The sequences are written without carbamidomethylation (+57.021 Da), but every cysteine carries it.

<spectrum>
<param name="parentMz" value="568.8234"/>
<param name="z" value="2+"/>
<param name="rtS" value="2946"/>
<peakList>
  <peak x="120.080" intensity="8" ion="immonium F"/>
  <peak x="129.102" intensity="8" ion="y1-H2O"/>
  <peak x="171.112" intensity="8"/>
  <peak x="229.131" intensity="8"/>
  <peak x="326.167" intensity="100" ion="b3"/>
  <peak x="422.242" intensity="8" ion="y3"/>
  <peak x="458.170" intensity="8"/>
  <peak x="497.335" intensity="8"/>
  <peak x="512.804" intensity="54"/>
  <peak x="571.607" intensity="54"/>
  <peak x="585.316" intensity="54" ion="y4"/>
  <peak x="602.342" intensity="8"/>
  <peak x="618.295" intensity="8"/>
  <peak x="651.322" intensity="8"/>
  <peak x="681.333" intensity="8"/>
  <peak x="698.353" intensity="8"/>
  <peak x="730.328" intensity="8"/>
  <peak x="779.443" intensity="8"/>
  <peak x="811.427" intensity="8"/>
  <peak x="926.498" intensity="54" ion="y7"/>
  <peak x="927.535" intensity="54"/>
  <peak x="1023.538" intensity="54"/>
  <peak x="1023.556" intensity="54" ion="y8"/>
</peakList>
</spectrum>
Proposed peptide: IPDLIYQFK [0.99]
Modifications: none | Precursor mass error: +4.0 ppm | Backbone bonds with an ion: 5 of 8 | Taxon: Vitis vinifera | Measured neutral mass: 1135.632 Da | Order not fixed by the main ion series: Q7-K9

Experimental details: The specimen is from Vitis vinifera. Proteins were digested with trypsin. Recorded on TripleTOF 6600.